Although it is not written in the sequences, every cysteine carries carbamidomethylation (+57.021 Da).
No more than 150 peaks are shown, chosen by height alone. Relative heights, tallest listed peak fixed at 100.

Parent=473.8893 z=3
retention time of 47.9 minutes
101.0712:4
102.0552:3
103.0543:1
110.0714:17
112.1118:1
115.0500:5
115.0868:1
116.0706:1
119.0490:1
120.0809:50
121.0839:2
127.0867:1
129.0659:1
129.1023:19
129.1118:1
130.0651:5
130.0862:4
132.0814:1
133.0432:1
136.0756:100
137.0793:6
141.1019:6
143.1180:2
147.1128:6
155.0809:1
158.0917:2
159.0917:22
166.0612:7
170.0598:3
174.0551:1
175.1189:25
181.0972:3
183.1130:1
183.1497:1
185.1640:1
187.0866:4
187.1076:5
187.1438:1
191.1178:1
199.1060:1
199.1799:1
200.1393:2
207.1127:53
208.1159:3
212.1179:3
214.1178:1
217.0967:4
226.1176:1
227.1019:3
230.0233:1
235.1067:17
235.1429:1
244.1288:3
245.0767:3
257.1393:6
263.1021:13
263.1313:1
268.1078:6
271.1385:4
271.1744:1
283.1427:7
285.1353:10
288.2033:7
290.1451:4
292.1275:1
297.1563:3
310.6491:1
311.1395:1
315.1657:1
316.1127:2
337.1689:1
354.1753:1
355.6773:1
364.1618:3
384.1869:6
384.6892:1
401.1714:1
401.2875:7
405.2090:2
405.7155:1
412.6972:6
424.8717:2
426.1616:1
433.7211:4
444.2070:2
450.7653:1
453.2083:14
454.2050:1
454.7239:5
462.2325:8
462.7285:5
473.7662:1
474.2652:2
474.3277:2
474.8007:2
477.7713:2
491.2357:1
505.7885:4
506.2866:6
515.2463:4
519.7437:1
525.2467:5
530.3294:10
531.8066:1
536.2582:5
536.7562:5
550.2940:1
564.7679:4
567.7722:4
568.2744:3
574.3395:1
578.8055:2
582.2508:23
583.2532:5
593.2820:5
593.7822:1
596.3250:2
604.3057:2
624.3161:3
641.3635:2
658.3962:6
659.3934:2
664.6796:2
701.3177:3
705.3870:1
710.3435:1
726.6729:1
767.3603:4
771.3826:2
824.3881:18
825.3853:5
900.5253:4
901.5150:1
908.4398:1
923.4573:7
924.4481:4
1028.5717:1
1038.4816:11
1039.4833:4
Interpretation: AYFDVK[GG]EYDR
P(correct): 99%
Alternatives: none found
Molecular formula: C64H90N16O21 | Calculated monoisotopic mass: 1418.6466 Da | Precursor error: -0.4 ppm | Explained intensity: 55% | Backbone bonds with an ion: 8 of 9 | From protein: Cell division cycle protein 23 homolog (Cdc23, Q8BGZ4) | Neutral mass: 1418.646 Da | Order taken from the database: A1-Y2
Assigned peaks: imm. Y (136.0756), a2 (207.1127), imm. F (120.0809), y1 (175.1189), y4 (582.2508), y5 (824.3881), b2 (235.1067), y3 (453.2083), internal-FD (263.1021), y7 (1038.4816), y6²⁺ (462.2325), y6 (923.4573), internal-YF-CO (283.1427), imm. Y M+1 (137.0793), y5²⁺ (412.6972), y4 M+1 (583.2532), y5 M+1 (825.3853), y8²⁺ (593.2820), y2 (290.1451), y7 M+1 (1039.4833), b2-H2O (217.0967), imm. E (102.0552), b3-H2O (364.1618), a2 M+1 (208.1159), imm. F M+1 (121.0839), y1-NH3 (158.0917), internal-FDVK[GG] (604.3057), internal-YFD (426.1616), y8²⁺ M+1 (593.7822), internal-YF (311.1395), y7²⁺ (519.7437), imm. R (129.1118)

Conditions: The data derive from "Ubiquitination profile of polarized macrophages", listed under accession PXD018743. The sample comes from Mus musculus. The sample: material: macrophages; treatment: interleukin-4; extract: K-ε-GG ubiquitin remnant peptide enrichment. The proteins underwent trypsin digestion. These are HCD spectra acquired on Q Exactive.